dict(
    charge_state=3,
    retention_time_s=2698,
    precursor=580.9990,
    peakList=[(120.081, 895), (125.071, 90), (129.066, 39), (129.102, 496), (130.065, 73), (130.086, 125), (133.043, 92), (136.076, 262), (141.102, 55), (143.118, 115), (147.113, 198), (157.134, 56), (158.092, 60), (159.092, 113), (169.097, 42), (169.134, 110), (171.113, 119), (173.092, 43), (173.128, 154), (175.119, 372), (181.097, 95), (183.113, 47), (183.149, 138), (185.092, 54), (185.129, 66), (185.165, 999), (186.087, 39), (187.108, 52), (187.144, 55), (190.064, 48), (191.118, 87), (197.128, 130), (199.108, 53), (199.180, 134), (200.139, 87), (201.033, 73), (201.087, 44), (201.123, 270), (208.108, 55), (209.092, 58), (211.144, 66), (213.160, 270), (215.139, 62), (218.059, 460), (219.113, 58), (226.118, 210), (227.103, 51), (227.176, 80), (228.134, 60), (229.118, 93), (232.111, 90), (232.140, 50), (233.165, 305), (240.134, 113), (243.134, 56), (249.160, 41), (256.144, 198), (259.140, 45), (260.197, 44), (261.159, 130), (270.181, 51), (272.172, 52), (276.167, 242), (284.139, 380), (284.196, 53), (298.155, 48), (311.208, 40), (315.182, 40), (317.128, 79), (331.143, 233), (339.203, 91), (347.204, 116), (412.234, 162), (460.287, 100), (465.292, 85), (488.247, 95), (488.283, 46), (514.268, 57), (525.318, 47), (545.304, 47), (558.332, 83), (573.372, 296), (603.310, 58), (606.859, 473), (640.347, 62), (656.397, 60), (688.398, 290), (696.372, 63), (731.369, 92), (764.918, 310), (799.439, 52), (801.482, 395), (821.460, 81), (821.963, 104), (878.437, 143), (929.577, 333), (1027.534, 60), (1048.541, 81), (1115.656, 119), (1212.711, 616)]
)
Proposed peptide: VLGC[Carbamidomethyl]VPWKIDLIATR (99%)
Explained intensity: 44%
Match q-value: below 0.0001
Source protein: Phosphate acetyltransferase (pta, B6EI60)
Species: Aliivibrio salmonicida
Observed mass: 1739.975 Da
Fragment assignments: 175.119 is y1+; 276.167 is y2+; 347.204 is y3+; 460.287 is y4+; 573.372 is y5+; 688.398 is y6+; 801.482 is y7+; 929.577 is y8+; 465.292 is y8++; 1115.656 is y9+; 558.332 is y9++; 1212.711 is y10+; 606.859 is y10++; 656.397 is y11++; 764.918 is y13++; 821.460 is y14++; 213.160 is b2+; 270.181 is b3+; 158.092 is y1-NH3+; 259.140 is y2-NH3+; 185.165 is a2+; 317.128 is GC[Carbamidomethyl]V internal; 331.143 is LGC[Carbamidomethyl] internal; 412.234 is PWK internal; 525.318 is PWKI internal; 640.347 is PWKID internal; 133.043 is immonium C(cam); 159.092 is immonium W; 821.963 is y14++ isotope

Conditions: The sample derives from Aliivibrio salmonicida LFI1238. The study tests whether the fish pathogen Aliivibrio salmonicida LFI1238 can degrade and use chitin despite gene decay in its chitinolytic pathway. Proteomics was done on cultures grown on beta-chitin as the sole carbon source, split into supernatant, cell pellet and substrate-bound fractions, to detect the chitinase and lytic polysaccharide monooxygenases. The sample: strain: LFI1238; medium: minimal medium with 1% beta-chitin as sole carbon source; time: mid-exponential phase. Proteins were cut into peptides with trypsin. Tandem mass spectra were obtained on Q Exactive by means of HCD fragmentation.